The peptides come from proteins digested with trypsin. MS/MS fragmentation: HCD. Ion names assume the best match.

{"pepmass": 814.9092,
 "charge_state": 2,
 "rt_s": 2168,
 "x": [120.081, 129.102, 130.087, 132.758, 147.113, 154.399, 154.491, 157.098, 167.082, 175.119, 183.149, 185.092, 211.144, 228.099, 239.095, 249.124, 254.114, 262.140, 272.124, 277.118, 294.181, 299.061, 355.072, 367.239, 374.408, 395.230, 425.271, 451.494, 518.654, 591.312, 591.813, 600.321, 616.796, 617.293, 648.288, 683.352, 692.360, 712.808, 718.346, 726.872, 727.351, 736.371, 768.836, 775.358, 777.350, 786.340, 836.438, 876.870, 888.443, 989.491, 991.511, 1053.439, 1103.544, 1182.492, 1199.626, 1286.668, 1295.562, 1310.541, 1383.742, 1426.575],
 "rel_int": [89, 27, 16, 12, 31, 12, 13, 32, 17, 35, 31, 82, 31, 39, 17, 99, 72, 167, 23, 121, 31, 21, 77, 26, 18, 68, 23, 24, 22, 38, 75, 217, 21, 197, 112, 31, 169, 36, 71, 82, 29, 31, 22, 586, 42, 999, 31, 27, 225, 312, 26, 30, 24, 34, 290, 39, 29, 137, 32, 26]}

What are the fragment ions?
157.098: internal-SP-CO | 167.082: internal-SP-H2O | 175.119: y1 | 183.149: internal-PL-CO | 185.092: internal-SP | 211.144: internal-PL | 228.099: b3-H2O | 254.114: internal-SSP-H2O | 272.124: internal-SSP | 395.230: internal-PSPL | 591.312: y11-H2O++ | 600.321: y11++ | 617.293: y5 | 683.352: y13-H2O++ | 692.360: y13++ | 718.346: y6 | 726.872: y14-H2O++ | 775.358: y7 | 888.443: y8 | 989.491: y9 | 1199.626: y11 | 1286.668: y12

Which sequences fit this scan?
ASSPSPLTIGTPESQ(+0.98)R [0.99]

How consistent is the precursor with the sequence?
The calculated value is m/z 814.9099, and the resulting error is -0.9 ppm.

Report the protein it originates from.
mRNA-decapping enzyme 1A (DCP1A, Q9NPI6), residues 521 to 536.